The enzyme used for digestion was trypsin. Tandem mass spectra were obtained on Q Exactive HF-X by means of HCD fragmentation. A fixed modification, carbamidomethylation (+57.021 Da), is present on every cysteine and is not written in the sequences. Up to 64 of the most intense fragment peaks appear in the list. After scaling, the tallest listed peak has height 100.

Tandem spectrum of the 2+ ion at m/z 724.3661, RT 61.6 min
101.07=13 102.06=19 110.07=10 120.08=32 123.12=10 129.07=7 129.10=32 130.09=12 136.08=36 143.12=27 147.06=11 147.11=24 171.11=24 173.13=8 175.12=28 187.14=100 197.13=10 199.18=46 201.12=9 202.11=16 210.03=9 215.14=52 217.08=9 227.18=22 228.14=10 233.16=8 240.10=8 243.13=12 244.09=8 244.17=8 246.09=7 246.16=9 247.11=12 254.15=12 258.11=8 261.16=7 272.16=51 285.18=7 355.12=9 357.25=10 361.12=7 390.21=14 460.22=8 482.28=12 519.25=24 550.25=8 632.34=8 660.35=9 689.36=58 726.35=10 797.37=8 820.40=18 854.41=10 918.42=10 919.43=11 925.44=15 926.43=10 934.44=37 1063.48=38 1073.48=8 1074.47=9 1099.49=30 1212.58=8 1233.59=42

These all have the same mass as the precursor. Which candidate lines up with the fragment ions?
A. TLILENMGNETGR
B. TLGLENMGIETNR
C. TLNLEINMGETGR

B
Counting the matched b and y ions gives 3 for A, 11 for B and 4 for C.

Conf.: 99%
Annotated peaks: {"immonium E": 102.06, "internal LG-CO": 143.12, "internal LG": 171.11, "y1": 175.12, "a2": 187.14, "b2-H2O": 197.13, "b2": 215.14, "internal LE": 243.13, "internal EN": 244.09, "a3": 244.17, "internal NM": 246.09, "b3-H2O": 254.15, "b3": 272.16, "y3": 390.21, "y4": 519.25, "y5": 632.34, "y6": 689.36, "y7": 820.40, "y8": 934.44, "y9": 1063.48, "y11": 1233.59}